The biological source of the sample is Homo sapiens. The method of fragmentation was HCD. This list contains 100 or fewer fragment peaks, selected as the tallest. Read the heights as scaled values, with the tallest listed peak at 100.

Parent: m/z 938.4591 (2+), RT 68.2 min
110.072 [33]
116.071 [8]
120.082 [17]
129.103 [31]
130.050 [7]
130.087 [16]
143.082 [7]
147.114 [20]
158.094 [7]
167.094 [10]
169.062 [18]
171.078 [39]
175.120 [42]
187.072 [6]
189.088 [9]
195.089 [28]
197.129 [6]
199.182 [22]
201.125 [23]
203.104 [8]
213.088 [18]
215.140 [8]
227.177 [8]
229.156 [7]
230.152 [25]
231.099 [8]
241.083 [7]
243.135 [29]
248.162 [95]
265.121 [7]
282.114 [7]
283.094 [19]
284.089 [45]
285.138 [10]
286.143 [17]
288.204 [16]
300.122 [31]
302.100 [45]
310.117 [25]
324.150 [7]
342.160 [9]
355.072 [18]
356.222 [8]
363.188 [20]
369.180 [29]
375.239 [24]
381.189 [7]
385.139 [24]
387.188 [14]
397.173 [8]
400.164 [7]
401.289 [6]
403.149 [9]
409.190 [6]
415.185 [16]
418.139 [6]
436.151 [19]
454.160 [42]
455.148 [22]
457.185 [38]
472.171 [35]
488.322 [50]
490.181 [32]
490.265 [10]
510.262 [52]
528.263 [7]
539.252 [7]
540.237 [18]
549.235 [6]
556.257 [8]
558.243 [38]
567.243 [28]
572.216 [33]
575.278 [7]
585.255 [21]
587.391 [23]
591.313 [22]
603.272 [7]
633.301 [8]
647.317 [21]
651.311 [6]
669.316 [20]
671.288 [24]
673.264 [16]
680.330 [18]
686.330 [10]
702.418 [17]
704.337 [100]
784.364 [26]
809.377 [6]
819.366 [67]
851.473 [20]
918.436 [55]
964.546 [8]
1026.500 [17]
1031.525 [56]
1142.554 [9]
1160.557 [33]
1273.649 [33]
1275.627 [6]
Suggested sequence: STEGDILELVDGHFDTK, confident, 99%
Error: +7.4 ppm
Share of listed intensity explained: 52%
Bond coverage: 13 of 16
Protein: Enolase-phosphatase E1 (ENOPH1, Q9UHY7)
Residues: 167-183
Organism: Homo sapiens
Peak annotations:
* 704.337 = y6
* 248.162 = y2
* 819.366 = y7
* 1031.525 = y9
* 918.436 = y8
* 510.262 = y4
* 284.089 = int(EGD-H2O)
* 302.100 = int(EGD)
* 171.078 = b2-H2O
* 457.185 = int(DGHF)
* 472.171 = b5-H2O
* 110.072 = immonium H
* 1160.557 = y10
* 1273.649 = y11
* 490.181 = b5
* 129.103 = y1-H2O
* 300.122 = b3-H2O
* 310.117 = int(DGH)
* 230.152 = y2-H2O
* 585.255 = b6-H2O
* 647.317 = y5
* 147.114 = y1
* 363.188 = y3
* 286.143 = int(GDI)
* 120.082 = immonium F
* 415.185 = int(EGDI)
* 130.087 = y1-NH3
* 686.330 = y6-H2O
* 342.160 = int(GHF)
* 1142.554 = y10-H2O
* 189.088 = b2
* 403.149 = int(TEGD)
* 356.222 = int(ILE)
* 603.272 = b6
* 400.164 = int(HFD)